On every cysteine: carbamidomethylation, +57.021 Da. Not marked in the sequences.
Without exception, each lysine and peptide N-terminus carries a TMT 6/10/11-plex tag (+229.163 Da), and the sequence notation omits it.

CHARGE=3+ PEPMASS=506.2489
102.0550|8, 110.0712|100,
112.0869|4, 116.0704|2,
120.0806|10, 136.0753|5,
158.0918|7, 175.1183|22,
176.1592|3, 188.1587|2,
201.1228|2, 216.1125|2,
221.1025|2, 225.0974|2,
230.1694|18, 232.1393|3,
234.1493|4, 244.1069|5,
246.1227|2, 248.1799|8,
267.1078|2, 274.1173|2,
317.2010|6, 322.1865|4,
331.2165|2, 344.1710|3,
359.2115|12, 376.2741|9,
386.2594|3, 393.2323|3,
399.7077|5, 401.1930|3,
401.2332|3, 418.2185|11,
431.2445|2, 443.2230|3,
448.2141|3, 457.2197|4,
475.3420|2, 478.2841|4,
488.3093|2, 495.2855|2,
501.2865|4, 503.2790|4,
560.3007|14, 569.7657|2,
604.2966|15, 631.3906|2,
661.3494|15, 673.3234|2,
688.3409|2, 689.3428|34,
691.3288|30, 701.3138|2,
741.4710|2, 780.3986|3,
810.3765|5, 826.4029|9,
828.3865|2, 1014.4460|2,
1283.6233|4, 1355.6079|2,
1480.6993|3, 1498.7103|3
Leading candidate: SWGEHSWGWR, 99%
Mods: only the fixed ones | Formula: C68[13C]4H94N19[15N]O17 | Mass error: +2.5 ppm | Matched intensity: 73% | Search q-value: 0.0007 | From protein: Solute carrier organic anion transporter family member (NEMVEDRAFT_v1g218525, A7SWE4) | Residues whose order the peaks leave open: G8-W9
Fragment annotation: immonium H at 110.0712, b4 at 689.3428, y5 at 691.3288, y1 at 175.1183, cleaved tag at 230.1694, a4 at 661.3494, y4 at 604.2966, b3 at 560.3007, y3 at 418.2185, b5 at 826.4029, immonium E at 102.0550, y1-17 at 158.0918, b1 at 317.2010, int(WG) at 244.1069, y6-18 at 810.3765, b2 at 503.2790, immonium R-17 at 112.0869, b6^2 at 457.2197, b6-18^2 at 448.2141, y3-17 at 401.1930, y2-17 at 344.1710, b8-18^2 at 569.7657, int(HS) at 225.0974, int(WG-28) at 216.1125, y5-18 at 673.3234, y6 at 828.3865, int(SW-28) at 246.1227, int(EH) at 267.1078, int(SW) at 274.1173, y8 at 1014.4460

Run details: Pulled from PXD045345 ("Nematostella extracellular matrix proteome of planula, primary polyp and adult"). Derived from Nematostella vectensis. The sample: material: decellularized mesoglea (extracellular matrix). Peptides were generated by digestion with trypsin. Measurements were performed with Q Exactive as the instrument.